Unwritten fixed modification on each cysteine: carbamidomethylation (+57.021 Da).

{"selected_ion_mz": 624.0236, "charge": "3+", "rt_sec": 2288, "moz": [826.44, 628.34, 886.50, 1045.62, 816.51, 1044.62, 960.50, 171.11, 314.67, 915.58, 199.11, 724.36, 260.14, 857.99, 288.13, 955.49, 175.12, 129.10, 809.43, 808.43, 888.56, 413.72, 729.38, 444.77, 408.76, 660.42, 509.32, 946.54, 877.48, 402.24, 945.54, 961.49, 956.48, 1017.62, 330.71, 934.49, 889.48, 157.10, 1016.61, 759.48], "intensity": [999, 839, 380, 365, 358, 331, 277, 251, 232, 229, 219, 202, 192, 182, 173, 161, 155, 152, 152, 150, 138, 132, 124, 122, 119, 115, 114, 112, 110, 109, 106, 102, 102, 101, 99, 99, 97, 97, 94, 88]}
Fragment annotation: a2 at 129.10 | b2 at 157.10 | int. PT-CO at 171.11 | y1 at 175.12 | int. PT at 199.11 | y5++ at 314.67 | y3 at 402.24 | b8++ at 408.76 | y7++ at 413.72 | b5 at 509.32 | y5 at 628.34 | int. PVRPPL at 660.42 | y6 at 729.38 | y7-H2O at 808.43 | y7-H2O M+1 at 809.43 | b8 at 816.51 | y7 at 826.44 | y16-NH3++ at 877.48 | b9 at 915.58 | y8 at 955.49 | b10 at 1044.62 | b10 M+1 at 1045.62
Peptide call: VGPVRPPLVEPTPEQVR
Confidence: confident
Alternatives: nothing close
Mods: none
Molecular formula: C84H140N24O24
Mass error: +0.9 ppm
Explained intensity: 67%
Organism: Amycolatopsis mediterranei
Measured neutral mass: 1869.049 Da

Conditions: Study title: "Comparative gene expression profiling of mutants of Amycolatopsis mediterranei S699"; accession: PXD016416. Organism: Amycolatopsis mediterranei S699. Sample conditions: material: cells. For digestion, trypsin was used. Data acquired on Q Exactive.